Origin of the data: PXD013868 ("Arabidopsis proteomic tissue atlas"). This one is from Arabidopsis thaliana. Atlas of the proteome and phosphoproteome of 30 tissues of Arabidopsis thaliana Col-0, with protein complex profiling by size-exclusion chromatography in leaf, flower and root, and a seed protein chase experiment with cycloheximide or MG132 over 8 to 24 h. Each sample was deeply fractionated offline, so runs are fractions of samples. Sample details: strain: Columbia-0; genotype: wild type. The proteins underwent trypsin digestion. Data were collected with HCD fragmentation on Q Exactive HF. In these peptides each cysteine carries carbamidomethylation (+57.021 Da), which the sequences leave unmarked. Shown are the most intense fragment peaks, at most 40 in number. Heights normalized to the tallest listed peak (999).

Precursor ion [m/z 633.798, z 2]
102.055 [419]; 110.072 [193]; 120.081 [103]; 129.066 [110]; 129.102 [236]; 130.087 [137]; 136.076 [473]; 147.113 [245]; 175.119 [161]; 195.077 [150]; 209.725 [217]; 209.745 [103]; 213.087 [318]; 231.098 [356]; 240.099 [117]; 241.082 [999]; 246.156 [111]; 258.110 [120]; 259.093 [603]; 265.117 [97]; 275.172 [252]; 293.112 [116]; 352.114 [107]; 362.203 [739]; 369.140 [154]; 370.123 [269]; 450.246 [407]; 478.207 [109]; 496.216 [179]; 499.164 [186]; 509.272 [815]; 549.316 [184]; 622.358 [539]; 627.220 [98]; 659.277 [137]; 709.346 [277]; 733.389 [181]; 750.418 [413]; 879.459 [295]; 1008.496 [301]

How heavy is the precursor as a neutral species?
First m/z − 1.00728, then × 2: 1265.581 Da.

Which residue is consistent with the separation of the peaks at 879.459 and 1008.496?
The distance between the peaks is 129.037, which fits the residue mass of glutamate (E), 129.043.

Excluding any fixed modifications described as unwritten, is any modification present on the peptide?
No modification to report.

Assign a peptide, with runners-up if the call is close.
1) EEEEQLFSGAK (confidence 99%)

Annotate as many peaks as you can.
  102.055 a1
  120.081 imm F
  129.066 int(GA)
  129.102 y1-H2O
  130.087 y1-NH3
  147.113 y1
  231.098 a2
  240.099 int(EQ-H2O)
  241.082 b2-H2O
  258.110 int(EQ)
  259.093 b2
  275.172 y3
  362.203 y4
  370.123 b3-H2O
  499.164 b4-H2O
  509.272 y5
  622.358 y6
  627.220 b5-H2O
  733.389 y7-NH3
  750.418 y7
  879.459 y8
  1008.496 y9
Likely co-fragmented peptide: HGDSVYGEDTQCVGFAR, charge 3, m/z 633.27; its peaks: y1 175.119, y2 246.156, y4 450.246, b5 496.216, y5 549.316, b6 659.277, y6 709.346